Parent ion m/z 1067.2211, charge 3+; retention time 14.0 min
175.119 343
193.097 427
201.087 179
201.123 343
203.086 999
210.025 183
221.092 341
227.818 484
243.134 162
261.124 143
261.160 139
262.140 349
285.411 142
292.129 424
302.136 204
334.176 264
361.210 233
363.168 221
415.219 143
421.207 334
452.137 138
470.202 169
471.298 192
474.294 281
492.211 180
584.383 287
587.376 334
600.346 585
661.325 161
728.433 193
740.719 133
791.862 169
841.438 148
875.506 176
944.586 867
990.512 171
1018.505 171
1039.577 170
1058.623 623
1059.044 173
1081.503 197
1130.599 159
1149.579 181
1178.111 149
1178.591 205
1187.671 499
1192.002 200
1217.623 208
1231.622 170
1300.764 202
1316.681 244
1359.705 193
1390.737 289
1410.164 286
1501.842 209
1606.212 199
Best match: GYISPYFANKQDTLTAELENPFILLVDK
Assignment confidence: very likely, 90%
PTMs: none
Formula: C149H227N33O45
Monoisotopic mass: 3198.6489 Da
Explained intensity: 36%
Bonds covered: 10 of 27
Order taken from the database: G1-Y2, P5-L18, P21-I23, D27-K28
Assigned peaks: a2 193.097, b2 221.092, y2 262.140, internal-TAE 302.136, b3 334.176, y3 361.210, internal-LTAE 415.219, b4 421.207, internal-PFIL 471.298, y4 474.294, internal-PFILL 584.383, y5 587.376, y8 944.586, y9 1058.623, y10 1187.671

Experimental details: The digest was prepared with trypsin. Measured on Orbitrap Exploris 240.